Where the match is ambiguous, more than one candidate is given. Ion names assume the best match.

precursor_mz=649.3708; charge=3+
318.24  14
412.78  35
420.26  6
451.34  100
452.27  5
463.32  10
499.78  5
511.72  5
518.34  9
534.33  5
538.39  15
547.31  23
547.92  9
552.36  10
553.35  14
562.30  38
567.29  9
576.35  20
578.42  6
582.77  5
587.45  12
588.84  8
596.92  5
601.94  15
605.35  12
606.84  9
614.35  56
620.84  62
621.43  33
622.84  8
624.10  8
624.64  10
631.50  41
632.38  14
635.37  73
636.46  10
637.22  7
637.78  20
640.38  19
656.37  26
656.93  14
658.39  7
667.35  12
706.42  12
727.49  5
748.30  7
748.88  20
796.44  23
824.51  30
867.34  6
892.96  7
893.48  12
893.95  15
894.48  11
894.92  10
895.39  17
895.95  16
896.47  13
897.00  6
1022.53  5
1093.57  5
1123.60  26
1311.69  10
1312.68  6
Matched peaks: y3^2 (318.24), y1 (451.34), y1 13C (452.27), y2 (538.39), b7^2 (547.31), b2 (576.35), b8^2 (620.84), y9^2 (621.43), y3 (635.37), y3 13C (636.46), b9^2 (656.37), y4 (706.42), b11^2 (748.88), b7 (1093.57), b9 (1311.69), b9 13C (1312.68)
Matches:
1. (+304.21)-RDEAGLFFAPSK(+304.21)	0.99
PTMs: a TMTpro tag on the N-terminus and a TMTpro tag on K12; Molecular formula: C77[13C]14H142N18[15N]4O24; Theoretical neutral mass: 1945.0918 Da; Mass error: -0.7 ppm; Intensity explained: 40%; Backbone bonds with an ion: 7 of 11; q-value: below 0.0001; Precursor neutral mass: 1945.091 Da

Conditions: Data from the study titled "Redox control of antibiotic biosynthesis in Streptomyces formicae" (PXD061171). Origin (species): Streptomyces formicae. Sample details: material: whole-cell biomass; medium: SFM agar; time: 5 days growth. Digestion of the proteins employed trypsin. Note that the data were acquired on Orbitrap Eclipse with CID fragmentation. Fragment m/z values are accurate only to about 0.5.